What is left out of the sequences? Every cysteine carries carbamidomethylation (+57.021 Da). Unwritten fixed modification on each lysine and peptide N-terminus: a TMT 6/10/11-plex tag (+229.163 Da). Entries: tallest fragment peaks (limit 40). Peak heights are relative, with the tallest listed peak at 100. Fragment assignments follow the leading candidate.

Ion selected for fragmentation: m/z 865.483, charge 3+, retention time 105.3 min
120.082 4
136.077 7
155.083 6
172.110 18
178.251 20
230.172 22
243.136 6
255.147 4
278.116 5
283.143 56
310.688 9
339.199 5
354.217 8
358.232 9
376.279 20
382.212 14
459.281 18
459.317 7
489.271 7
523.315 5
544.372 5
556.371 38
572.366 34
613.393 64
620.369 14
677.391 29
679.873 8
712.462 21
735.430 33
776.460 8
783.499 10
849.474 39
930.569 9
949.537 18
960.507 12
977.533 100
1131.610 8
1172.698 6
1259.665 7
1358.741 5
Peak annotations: y1 +K = 376.279, y2 +M[+15.9949] = 523.315, y3 +P = 620.369, y3++ = 310.688, y4 +G = 677.391, y4++ = 339.199, y5 +V = 776.460, b1 +Q = 358.232, b2 +T = 459.281, b3 +L = 572.366, b4 +Y = 735.430, b5 +N = 849.474, b6 +Q = 977.533, b8 +PG = 1131.610, b9 +Q = 1259.665, b10 +V = 1358.741, y2-CH4SO = 459.317, y3-CH4SO = 556.371, y4-CH4SO = 613.393, y5-CH4SO = 712.462, y6-CH4SO = 783.499, y7-CH4SO = 930.569, y7-NH3++ = 489.271, y9-CH4SO = 1172.698, b6-NH3 = 960.507, a3 = 544.372, a6 = 949.537, internal PG = 155.083, internal LE = 243.136, internal YN = 278.116, internal QPG = 283.143, internal PGQV = 382.212, immonium F = 120.082, immonium Y = 136.077, tag ion = 230.172
Potential peptides:
1. QTLYNQPGQVLEFAVGPM[+15.9949]K 0.99
Mods: oxidation on M18 | Backbone bonds with an ion: 14 of 18 | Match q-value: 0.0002 | Taxon: Desulfitobacterium hafniense | Observed mass: 2593.427 Da | Residues whose order the peaks leave open: P7-G8, L11-A14

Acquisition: The material is from Desulfitobacterium hafniense DCB-2. Sample details: strain: DCB-2; material: cells; extract: OFF-Gel peptide fraction; fraction: 07. Digest: trypsin. The fragmentation method was HCD, and the measurements were made on Orbitrap Fusion Lumos.